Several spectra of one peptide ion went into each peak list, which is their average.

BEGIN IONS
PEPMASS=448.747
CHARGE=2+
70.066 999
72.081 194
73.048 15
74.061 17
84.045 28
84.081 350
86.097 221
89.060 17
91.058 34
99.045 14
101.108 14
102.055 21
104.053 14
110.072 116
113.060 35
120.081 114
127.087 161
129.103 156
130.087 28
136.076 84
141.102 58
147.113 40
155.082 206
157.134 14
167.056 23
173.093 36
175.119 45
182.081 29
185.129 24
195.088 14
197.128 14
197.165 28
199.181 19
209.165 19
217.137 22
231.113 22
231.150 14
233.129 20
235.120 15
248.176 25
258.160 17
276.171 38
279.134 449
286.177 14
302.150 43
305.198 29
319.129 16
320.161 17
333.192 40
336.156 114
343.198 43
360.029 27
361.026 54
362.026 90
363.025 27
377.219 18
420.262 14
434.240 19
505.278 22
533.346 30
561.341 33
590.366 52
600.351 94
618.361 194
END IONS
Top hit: KFTALGPY - confident, 99%
Modified residues: none; Intensity explained: 72%; Source protein: Sigma factor-binding protein Crl (crl, P24251); Position in protein: 15-22; Residues whose order the peaks leave open: K1-F2, A4-L5
Annotated peaks:
| m/z | ion |
|---|---|
| 70.066 | immonium P |
| 74.061 | immonium T |
| 84.081 | immonium K-17 |
| 86.097 | immonium L/I |
| 101.108 | a1 |
| 120.081 | immonium F |
| 127.087 | GP-28 internal |
| 136.076 | immonium Y |
| 155.082 | GP internal |
| 157.134 | AL-28 internal |
| 173.093 | TA internal |
| 182.081 | y1 |
| 185.129 | AL internal |
| 248.176 | a2 |
| 258.160 | b2-18 |
| 276.171 | b2 |
| 279.134 | y2 |
| 286.177 | TAL internal |
| 302.150 | FTA-18 internal |
| 320.161 | FTA internal |
| 336.156 | y3 |
| 343.198 | TALG internal |
| 377.219 | b3 |
| 533.346 | a5 |
| 561.341 | b5 |
| 590.366 | a6 |
| 600.351 | b6-18 |
| 618.361 | b6 |

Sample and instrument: Biological source: Escherichia coli. Ion dissociation was performed by HCD.